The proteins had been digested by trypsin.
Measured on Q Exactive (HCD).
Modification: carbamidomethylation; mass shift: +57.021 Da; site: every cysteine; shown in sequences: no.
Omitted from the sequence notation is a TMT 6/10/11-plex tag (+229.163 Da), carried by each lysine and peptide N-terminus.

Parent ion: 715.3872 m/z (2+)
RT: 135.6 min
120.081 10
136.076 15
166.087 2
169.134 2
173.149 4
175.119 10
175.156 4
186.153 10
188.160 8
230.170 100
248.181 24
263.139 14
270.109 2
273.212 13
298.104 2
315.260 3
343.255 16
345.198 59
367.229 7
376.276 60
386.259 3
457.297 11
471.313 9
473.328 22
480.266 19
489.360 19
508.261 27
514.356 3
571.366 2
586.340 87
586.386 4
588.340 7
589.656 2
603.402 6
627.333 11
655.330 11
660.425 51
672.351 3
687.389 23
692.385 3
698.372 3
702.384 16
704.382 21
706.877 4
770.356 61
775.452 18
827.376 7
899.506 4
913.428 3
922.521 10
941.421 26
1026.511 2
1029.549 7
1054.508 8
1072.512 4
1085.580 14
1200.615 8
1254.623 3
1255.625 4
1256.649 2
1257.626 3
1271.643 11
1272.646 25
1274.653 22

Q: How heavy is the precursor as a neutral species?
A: 1428.760 Da, i.e. (m/z − 1.00728) × 2.

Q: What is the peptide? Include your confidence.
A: DYFDGNLK
Assignment confidence: 0.99
Other contenders: none close

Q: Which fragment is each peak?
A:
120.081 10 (Imm-F)
136.076 15 (Imm-Y)
166.087 2 (?)
169.134 2 (?)
173.149 4 (?)
175.119 10 (?)
175.156 4 (?)
186.153 10 (?)
188.160 8 (?)
230.170 100 (tag ion)
248.181 24 (?)
263.139 14 (?)
270.109 2 (?)
273.212 13 (?)
298.104 2 (?)
315.260 3 (?)
343.255 16 (?)
345.198 59 (b1)
367.229 7 (?)
376.276 60 (y1)
386.259 3 (?)
457.297 11 (?)
471.313 9 (?)
473.328 22 (?)
480.266 19 (a2)
489.360 19 (y2)
508.261 27 (b2)
514.356 3 (?)
571.366 2 (?)
586.340 87 (?)
586.386 4 (?)
588.340 7 (?)
589.656 2 (?)
603.402 6 (y3)
627.333 11 (a3)
655.330 11 (b3)
660.425 51 (y4)
672.351 3 (?)
687.389 23 (?)
692.385 3 (?)
698.372 3 (?)
702.384 16 (?)
704.382 21 (?)
706.877 4 (p-NH3++)
770.356 61 (b4)
775.452 18 (y5)
827.376 7 (b5)
899.506 4 (?)
913.428 3 (a6)
922.521 10 (y6)
941.421 26 (b6)
1026.511 2 (a7)
1029.549 7 (?)
1054.508 8 (b7)
1072.512 4 (?)
1085.580 14 (y7)
1200.615 8 (?)
1254.623 3 (?)
1255.625 4 (?)
1256.649 2 (?)
1257.626 3 (?)
1271.643 11 (?)
1272.646 25 (?)
1274.653 22 (?)

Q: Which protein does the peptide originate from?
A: Protein disulfide-isomerase A3 (PDIA3, P30101), residues 355 to 362.

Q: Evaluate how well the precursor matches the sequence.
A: The error is -3.9 ppm relative to the theoretical m/z of 715.3900.

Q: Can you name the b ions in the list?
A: b1, b2, b3, b4, b5, b6 and b7.

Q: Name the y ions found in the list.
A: y1, y2, y3, y4, y5, y6 and y7.